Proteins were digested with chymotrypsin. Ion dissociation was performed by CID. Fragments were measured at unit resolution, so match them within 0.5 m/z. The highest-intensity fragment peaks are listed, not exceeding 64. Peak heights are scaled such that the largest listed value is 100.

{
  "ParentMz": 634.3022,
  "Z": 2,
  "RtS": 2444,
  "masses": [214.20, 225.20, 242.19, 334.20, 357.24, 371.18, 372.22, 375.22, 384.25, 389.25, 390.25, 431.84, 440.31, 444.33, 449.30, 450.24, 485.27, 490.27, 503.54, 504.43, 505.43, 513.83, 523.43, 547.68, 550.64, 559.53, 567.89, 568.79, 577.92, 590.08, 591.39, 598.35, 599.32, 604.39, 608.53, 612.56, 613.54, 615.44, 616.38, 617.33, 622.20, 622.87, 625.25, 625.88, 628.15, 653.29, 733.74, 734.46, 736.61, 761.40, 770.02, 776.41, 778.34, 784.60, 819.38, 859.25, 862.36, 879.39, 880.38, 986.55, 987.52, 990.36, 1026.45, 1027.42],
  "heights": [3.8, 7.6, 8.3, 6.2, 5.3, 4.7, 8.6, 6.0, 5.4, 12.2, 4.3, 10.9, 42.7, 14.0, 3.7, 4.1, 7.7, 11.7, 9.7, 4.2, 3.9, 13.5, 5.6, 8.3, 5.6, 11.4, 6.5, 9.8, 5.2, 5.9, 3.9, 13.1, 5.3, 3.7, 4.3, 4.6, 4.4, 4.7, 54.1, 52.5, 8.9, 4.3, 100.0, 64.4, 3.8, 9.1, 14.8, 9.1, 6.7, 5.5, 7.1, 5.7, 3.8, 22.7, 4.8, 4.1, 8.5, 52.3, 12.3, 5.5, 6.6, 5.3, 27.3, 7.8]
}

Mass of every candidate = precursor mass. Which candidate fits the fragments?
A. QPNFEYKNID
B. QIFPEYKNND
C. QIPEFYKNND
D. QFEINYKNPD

The answer is B.

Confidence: firm
Peak assignments: 490.27 is y4; 653.29 is y5; 879.39 is y7; 440.31 is y7(2+); 1026.45 is y8; 513.83 is y8(2+); 242.19 is b2; 389.25 is b3; 615.44 is b5; 778.34 is b6; 862.36 is y7-17; 225.20 is b2-17; 371.18 is b3-18; 372.22 is b3-17; 598.35 is b5-17; 761.40 is b6-17; 214.20 is a2; 625.25 is precursor-18(2+); 390.25 is b3 isotope; 599.32 is b5-17 isotope; 880.38 is y7 isotope; 1027.42 is y8 isotope